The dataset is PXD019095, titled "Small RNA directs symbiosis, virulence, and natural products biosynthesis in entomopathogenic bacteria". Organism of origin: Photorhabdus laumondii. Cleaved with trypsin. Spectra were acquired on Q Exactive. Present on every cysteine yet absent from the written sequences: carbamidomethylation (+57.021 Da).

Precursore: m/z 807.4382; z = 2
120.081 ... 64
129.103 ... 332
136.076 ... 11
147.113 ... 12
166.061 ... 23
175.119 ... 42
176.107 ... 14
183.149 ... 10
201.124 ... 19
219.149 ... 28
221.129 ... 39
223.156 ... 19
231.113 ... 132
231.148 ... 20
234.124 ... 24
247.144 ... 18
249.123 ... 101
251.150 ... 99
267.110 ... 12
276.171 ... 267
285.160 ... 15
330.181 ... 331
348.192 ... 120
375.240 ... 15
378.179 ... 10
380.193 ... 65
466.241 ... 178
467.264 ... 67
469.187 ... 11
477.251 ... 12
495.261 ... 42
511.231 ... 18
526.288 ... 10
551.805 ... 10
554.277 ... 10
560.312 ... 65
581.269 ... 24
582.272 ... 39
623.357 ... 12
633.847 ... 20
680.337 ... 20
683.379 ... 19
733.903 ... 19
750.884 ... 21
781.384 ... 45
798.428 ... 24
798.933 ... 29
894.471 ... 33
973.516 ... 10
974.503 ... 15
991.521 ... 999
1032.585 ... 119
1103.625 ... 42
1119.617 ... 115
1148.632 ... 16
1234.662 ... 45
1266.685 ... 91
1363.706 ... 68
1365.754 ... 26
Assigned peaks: 175.119 -> y1+ +R, 466.241 -> y4+ +AGY, 581.269 -> y5+ +D, 680.337 -> y6+ +V, 781.384 -> y7+ +T, 894.471 -> y8+ +L, 991.521 -> y9+ +P, 1119.617 -> y10+ +K, 560.312 -> y10++, 1266.685 -> y11+ +F, 633.847 -> y11++, 1365.754 -> y12+ +V, 683.379 -> y12++, 733.903 -> y13++ +T, 249.123 -> b2+ +FT, 348.192 -> b3+ +V, 495.261 -> b4+ +F, 623.357 -> b5+ +K, 1148.632 -> b10+, 378.179 -> y3-NH3+, 973.516 -> y9-H2O+, 974.503 -> y9-NH3+, 231.113 -> b2-H2O+, 330.181 -> b3-H2O+, 477.251 -> b4-H2O+, 221.129 -> a2+, 467.264 -> a4+, 798.428 -> precursor-H2O++, 798.933 -> precursor-NH3++, 201.124 -> internal TV, 219.149 -> internal VF-CO, 247.144 -> internal VF, 276.171 -> internal FK, 375.240 -> internal VFK, 526.288 -> internal PLTVD, 120.081 -> imm. F, 136.076 -> imm. Y
Candidate: FTVFKPLTVDAGYR
Estimated confidence: firm
Runners-up: none in contention
Mods: none
Elemental formula: C77H116N18O20
Calculated monoisotopic mass: 1612.8613 Da
Precursor mass error: +0.3 ppm
Share of listed intensity explained: 75%
Bond coverage: 11 of 13
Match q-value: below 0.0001
Protein: Porin (GPY51_13845, A0A6L9JKZ2)
Protein positions: 140-153
Order not fixed by the main ion series: A11-Y13
Probably co-isolated: LHEMAPSSLNFIVR [z=2] - 251.150 -> b2+, 380.193 -> b3+, 511.231 -> b4+, 582.272 -> b5+, 1032.585 -> y9+, 1103.625 -> y10+, 1234.662 -> y11+, 1363.706 -> y12+